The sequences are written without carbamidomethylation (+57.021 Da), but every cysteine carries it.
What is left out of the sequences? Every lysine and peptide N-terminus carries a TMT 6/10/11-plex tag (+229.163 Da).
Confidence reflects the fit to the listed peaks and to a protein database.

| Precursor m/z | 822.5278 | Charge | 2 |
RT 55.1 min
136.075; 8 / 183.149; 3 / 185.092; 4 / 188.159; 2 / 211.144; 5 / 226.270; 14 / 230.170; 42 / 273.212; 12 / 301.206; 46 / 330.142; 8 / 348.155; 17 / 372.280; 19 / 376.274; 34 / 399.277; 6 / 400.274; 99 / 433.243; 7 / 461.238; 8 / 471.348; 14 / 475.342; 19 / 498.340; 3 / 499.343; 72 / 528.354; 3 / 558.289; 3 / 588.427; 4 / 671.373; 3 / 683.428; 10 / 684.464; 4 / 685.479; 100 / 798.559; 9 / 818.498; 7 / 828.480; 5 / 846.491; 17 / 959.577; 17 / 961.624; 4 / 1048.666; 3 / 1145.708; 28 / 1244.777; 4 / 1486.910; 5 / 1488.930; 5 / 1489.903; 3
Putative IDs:
1. AVVPSYIPLVK 99%
PTMs: only the fixed ones
Elemental formula: C74[13C]8H136N14[15N]2O18
Calculated mass: 1643.0428 Da
Error: -1.0 ppm
Matched intensity: 92%
Bonds covered: 10 of 10
Protein match: Oxygen-dependent coproporphyrinogen-III oxidase, mitochondrial (CPOX, P36551)
Residues: 360-370
Measured neutral mass: 1643.041 Da
Peak assignments: Imm-Y 136.08 | int(IP-CO) 183.15 | int(PS) 185.09 | int(IP) 211.14 | tag ion 230.17 | a1+ 273.21 | b1+ 301.21 | int(PSY-H2O) 330.14 | int(PSY) 348.16 | a2+ 372.28 | y1+ 376.27 | b2+ 400.27 | int(PSYI) 461.24 | a3+ 471.35 | y2+ 475.34 | b3+ 499.34 | int(PSYIP) 558.29 | y3+ 588.43 | int(PSYIPL) 671.37 | b5+ 683.43 | y4+ 685.48 | y5+ 798.56 | a6+ 818.50 | b6-H2O+ 828.48 | b6+ 846.49 | b7+ 959.58 | y6+ 961.62 | y7+ 1048.67 | y8+ 1145.71 | y9+ 1244.78

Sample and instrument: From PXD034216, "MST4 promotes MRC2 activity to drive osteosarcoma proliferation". Biological source: Homo sapiens. Conditions of this sample: strain: SaOS-2; material: osteosarcoma cells; tmt mix: MST4 overexpression and empty vector control, three replicates each. Protease: trypsin. Spectra were acquired by HCD fragmentation; the instrument was Orbitrap Fusion.